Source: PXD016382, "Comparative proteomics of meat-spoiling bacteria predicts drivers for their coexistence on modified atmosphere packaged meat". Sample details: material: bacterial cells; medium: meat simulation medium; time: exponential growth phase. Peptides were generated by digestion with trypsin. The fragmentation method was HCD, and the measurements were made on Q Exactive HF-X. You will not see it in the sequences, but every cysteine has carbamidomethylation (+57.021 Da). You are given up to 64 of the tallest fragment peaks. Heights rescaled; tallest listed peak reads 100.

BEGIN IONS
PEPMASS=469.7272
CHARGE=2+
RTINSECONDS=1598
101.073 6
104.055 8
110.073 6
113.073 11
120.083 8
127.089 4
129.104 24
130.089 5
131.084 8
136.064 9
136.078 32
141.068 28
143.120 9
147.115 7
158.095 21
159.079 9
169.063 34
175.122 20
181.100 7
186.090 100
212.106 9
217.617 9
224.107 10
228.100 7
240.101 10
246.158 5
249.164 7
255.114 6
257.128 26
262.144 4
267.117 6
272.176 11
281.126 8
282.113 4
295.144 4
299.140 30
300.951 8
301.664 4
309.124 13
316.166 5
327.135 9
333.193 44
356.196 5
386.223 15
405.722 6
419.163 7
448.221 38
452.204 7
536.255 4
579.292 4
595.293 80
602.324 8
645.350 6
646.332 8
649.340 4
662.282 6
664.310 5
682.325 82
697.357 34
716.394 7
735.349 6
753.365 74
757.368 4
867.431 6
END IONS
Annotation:
* 186.09 = b2
* 682.33 = y6
* 595.29 = y5
* 753.37 = y7
* 333.19 = y3
* 448.22 = y4
* 169.06 = b2-NH3
* 141.07 = int AS-H2O
* 257.13 = b3
* 158.10 = a2
* 175.12 = y1
* 240.10 = b3-NH3
* 327.14 = b4-NH3
* 159.08 = int AS
* 131.08 = int AS-CO
* 120.08 = imm F
* 735.35 = y7-H2O
* 246.16 = y2
* 316.17 = y3-NH3
* 664.31 = y6-H2O
Candidates, best first:
  ANASFDSAR - near certain
PTMs: none | Elemental formula: C38H59N13O15 | Monoisotopic mass: 937.4254 Da | Error: +15.4 ppm | Measured neutral mass: 937.440 Da | Residues whose order the peaks leave open: A1-N2